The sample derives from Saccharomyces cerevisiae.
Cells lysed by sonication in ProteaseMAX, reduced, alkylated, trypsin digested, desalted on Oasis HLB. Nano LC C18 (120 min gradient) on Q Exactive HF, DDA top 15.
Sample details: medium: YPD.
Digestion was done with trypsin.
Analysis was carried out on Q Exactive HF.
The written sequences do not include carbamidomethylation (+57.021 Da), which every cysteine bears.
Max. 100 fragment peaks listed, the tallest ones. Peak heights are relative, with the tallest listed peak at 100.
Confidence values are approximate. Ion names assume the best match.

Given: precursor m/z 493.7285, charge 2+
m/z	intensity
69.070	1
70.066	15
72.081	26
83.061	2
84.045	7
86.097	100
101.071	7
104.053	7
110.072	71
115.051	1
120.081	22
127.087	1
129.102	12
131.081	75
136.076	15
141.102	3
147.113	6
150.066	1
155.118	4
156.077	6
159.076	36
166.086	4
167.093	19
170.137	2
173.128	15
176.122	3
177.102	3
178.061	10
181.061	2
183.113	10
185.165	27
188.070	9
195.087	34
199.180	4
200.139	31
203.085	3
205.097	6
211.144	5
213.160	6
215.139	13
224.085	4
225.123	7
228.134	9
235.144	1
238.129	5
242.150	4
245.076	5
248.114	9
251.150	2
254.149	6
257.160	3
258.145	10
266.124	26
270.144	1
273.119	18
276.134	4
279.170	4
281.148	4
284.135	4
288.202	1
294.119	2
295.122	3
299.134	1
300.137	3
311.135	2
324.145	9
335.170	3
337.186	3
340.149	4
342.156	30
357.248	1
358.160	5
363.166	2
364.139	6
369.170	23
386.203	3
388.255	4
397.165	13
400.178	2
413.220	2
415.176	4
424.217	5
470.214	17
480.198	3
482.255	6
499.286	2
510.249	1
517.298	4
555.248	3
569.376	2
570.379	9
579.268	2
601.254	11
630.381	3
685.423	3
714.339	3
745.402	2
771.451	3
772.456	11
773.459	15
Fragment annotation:
m/z 86.097: imm(L/I)
m/z 131.081: a2
m/z 110.072: imm(H)
m/z 159.076: b2
m/z 195.087: int GH
m/z 200.139: int NL-CO
m/z 342.156: y2
m/z 266.124: int AGH
m/z 167.093: int GH-CO
m/z 273.119: b3
m/z 470.214: y4
m/z 397.165: int MAGH
m/z 601.254: y5
m/z 324.145: y2-H2O
m/z 228.134: int NL
m/z 104.053: imm(M)
m/z 205.097: y1
m/z 714.339: y6
m/z 203.085: int MA
m/z 386.203: b4
Suggested sequence: SANLMAGHW 0.99
Modified residues: none
Elemental formula: C43H63N13O12S
Precursor mass error: -1.6 ppm
Matched intensity: 53%
Bond coverage: 6 of 8
Protein match: Alcohol dehydrogenase 1 (ADH1, P00330)
Position in protein: 165-173
Species: Saccharomyces cerevisiae
Observed mass: 985.442 Da
Specificity: one end was not made by the enzyme